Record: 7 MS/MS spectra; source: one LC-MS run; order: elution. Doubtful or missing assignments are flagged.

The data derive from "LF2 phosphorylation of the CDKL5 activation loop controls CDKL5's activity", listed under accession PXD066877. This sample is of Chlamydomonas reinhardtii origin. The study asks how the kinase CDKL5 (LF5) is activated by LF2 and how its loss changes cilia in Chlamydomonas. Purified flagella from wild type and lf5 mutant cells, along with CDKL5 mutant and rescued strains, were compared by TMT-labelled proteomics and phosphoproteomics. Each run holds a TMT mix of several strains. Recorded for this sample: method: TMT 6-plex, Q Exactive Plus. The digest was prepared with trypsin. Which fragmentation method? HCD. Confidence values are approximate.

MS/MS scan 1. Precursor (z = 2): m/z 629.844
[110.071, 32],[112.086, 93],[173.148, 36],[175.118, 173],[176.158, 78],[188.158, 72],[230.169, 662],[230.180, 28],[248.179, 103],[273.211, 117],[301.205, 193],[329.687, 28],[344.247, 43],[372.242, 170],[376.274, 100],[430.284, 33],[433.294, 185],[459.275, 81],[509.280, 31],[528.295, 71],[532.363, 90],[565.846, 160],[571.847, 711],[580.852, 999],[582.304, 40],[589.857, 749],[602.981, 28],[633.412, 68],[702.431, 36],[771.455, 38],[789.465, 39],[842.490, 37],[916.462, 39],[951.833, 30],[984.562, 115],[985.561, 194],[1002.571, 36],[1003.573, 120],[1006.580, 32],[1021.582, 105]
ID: [+229.1629]-AASS[+79.9663]TVGK[+229.1629] (good)
Matched intensity: 48%
Identified fragments:
230.169: whole tag
273.211: a1
301.205: b1
344.247: a2
372.242: b2
376.274: y1
433.294: y2
459.275: b3
528.295: b4-H3PO4
532.363: y3
580.852: p-H3PO4(2+)
633.412: y4
702.431: y5-H3PO4
789.465: y6-H3PO4

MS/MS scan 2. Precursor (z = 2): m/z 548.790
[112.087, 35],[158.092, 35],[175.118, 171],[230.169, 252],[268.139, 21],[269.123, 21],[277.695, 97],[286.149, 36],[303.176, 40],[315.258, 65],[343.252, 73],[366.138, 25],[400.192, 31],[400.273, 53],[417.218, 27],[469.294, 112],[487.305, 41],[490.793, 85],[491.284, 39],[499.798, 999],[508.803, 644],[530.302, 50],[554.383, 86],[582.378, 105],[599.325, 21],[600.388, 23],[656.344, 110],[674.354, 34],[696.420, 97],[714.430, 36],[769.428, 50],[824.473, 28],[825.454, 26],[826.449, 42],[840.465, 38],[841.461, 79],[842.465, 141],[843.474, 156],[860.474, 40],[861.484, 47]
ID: [+229.1629]-IGS[+79.9663]INQR (firm)
Matched intensity: 57%
Identified fragments:
112.087: imm R-NH3
158.092: y1-NH3
175.118: y1
230.169: whole tag
286.149: y2-NH3
303.176: y2
315.258: a1
343.252: b1
400.192: y3-NH3
400.273: b2
417.218: y3
469.294: b3-H3PO4
499.798: p-H3PO4(2+)
530.302: y4
582.378: b4-H3PO4
599.325: y5-H3PO4
656.344: y6-H3PO4
696.420: b5-H3PO4
824.473: b6-H3PO4

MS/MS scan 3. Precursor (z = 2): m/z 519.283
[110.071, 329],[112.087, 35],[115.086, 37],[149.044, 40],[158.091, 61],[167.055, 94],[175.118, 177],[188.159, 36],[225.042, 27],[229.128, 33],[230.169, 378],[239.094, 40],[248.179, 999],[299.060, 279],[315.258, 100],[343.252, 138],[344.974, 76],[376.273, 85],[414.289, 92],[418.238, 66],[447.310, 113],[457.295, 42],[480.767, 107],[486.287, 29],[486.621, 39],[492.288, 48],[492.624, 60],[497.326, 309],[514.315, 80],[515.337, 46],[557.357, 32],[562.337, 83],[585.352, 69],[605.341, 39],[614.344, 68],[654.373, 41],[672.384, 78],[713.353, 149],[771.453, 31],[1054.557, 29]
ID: unassigned

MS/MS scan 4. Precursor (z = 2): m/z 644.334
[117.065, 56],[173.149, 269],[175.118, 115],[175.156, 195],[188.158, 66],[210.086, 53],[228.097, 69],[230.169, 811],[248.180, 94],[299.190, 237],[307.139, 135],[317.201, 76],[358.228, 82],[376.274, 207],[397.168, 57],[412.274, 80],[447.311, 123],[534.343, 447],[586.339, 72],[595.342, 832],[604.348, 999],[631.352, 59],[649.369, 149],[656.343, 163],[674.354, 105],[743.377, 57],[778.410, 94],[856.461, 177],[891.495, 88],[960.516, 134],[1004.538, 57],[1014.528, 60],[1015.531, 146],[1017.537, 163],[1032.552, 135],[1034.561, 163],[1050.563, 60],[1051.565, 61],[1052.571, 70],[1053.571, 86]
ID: [+229.1629]-S[+79.9663]LEDSAK[+229.1629] (firm)
Matched intensity: 44%
Identified fragments:
230.169: whole tag
376.274: y1
397.168: b1
412.274: b2-H3PO4
447.311: y2
534.343: y3
595.342: p-H3PO4(2+)
649.369: y4
656.343: b4-H3PO4
743.377: b5-H3PO4
778.410: y5
891.495: y6

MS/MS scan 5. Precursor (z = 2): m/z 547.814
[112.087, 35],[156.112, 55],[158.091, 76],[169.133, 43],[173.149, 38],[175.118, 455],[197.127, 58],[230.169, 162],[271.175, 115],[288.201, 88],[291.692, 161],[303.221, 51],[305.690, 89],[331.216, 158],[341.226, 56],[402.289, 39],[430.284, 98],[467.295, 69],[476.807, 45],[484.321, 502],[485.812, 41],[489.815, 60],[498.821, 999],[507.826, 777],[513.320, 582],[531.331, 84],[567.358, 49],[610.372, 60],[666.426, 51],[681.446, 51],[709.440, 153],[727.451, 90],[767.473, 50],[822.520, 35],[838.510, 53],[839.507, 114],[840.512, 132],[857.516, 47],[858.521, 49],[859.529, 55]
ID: [+229.1629]-TVT[+79.9663]PVLR (firm)
Matched intensity: 65%
Identified fragments:
112.087: imm R-NH3
158.091: y1-NH3
169.133: internal PV-CO
175.118: y1
197.127: internal PV
230.169: whole tag
271.175: y2-NH3
288.201: y2
303.221: a1
331.216: b1
402.289: a2
430.284: b2
467.295: y4-NH3
484.321: y4
498.821: p-H3PO4(2+)
513.320: b3-H3PO4
567.358: y5-H3PO4
610.372: b4-H3PO4
666.426: y6-H3PO4
709.440: b5-H3PO4
822.520: b6-H3PO4

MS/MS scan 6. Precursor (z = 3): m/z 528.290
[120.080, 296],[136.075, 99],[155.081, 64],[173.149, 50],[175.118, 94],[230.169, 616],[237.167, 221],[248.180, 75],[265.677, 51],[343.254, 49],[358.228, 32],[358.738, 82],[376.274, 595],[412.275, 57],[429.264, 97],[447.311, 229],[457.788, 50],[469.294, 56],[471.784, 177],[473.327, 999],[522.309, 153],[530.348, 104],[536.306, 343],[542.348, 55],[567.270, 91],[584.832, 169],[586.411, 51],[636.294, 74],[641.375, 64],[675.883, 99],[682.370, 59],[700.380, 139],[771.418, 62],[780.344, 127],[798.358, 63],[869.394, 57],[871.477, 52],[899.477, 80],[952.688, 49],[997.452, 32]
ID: [+229.1629]-S[+79.9663]LGSSGAQLPK[+229.1629] (good)
Matched intensity: 56%
Identified fragments:
230.169: whole tag
237.167: y2(2+)
376.274: y1
412.275: b2-H3PO4
469.294: b3-H3PO4
473.327: y2
567.270: b3
586.411: y3
636.294: b4-H2O
700.380: b6-H3PO4
771.418: b7-H3PO4
780.344: b6-H2O
798.358: b6
869.394: b7
899.477: b8-H3PO4
997.452: b8

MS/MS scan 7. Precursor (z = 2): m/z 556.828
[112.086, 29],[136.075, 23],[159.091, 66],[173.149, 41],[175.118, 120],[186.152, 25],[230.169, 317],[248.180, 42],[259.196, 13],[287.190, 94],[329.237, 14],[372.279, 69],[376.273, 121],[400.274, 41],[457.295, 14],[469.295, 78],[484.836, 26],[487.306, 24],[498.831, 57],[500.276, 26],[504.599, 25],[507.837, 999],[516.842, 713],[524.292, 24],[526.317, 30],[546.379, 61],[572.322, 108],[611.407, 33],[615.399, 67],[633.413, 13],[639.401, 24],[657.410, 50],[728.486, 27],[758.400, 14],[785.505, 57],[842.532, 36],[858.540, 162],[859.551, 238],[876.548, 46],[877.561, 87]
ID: unassigned